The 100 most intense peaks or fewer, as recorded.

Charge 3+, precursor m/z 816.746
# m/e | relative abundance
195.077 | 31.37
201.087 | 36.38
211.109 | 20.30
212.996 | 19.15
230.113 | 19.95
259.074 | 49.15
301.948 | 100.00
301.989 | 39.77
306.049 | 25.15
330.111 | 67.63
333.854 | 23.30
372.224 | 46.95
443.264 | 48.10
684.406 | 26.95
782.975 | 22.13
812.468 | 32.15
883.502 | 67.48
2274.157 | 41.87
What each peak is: y4 at 372.224, y5 +A at 443.264, y7 +LQ at 684.406, y8 +Q at 812.468, y9 +A at 883.502, b2 +[Gln->pyro-Glu]-QM[Oxidation] at 259.074, b3 +A at 330.111, b2-CH4SO at 195.077, internal AE at 201.087
Peptide: [Gln->pyro-Glu]-QM[Oxidation]AESGVTLHADAAALAQLQAGPAK
Confidence: 90%
Could also be: none in contention
Molecular formula: C104H170N30O36S | Bond coverage: 7 of 24 | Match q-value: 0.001 | Neutral mass: 2447.216 Da | Stretches of unproven order: Q1-M2, E4-L16, L19-Q20, G22-K25

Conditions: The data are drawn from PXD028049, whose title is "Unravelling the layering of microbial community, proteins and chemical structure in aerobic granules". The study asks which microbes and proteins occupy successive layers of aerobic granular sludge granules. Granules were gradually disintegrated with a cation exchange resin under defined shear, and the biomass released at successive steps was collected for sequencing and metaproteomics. Sample conditions: organism: microbial community (aerobic granular sludge); extract: cation exchange resin layer extraction, protein. Peptides were produced with trypsin as the protease. The spectra were recorded on Q Exactive HF.